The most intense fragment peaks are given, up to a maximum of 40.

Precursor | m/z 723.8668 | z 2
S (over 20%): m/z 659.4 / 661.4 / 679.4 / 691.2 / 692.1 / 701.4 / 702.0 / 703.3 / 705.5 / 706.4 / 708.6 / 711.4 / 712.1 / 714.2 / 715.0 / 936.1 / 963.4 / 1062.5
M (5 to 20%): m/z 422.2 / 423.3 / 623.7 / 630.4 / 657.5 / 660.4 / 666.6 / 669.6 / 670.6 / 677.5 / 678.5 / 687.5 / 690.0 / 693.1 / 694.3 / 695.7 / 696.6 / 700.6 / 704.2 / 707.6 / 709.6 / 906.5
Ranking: {"TVAIVGSQWGDEGK": 0.90}
PTMs: none
Error: +2.8 ppm
Share of listed intensity explained: 11%
Backbone bonds with an ion: 4 of 13
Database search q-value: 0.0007
Source protein: Adenylosuccinate synthetase (purA, Q181Q7)
Organism: Clostridioides difficile
Explained peaks:
y9: 963.4
y6: 691.2
y10: 1062.5
y8: 906.5

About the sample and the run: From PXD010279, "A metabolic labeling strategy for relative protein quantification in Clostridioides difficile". Organism of origin: Clostridioides difficile 630. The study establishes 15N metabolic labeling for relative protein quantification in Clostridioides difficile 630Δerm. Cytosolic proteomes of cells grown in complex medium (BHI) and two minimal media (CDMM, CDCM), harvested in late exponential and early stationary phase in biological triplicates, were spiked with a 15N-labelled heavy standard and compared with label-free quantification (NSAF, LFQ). Experimental condition: strain: 630Δerm; material: cells; extract: cytosolic protein fraction; medium: brain heart infusion (BHI) complex medium; time: late exponential phase; internal standard: 15N-labelled cells grown on 15N-CDCM. Protein digestion was performed with trypsin. Mass spectrometer: LTQ Orbitrap Velos. Fragmentation method: CID. Fragment masses are of low resolution, good to about 0.5 m/z.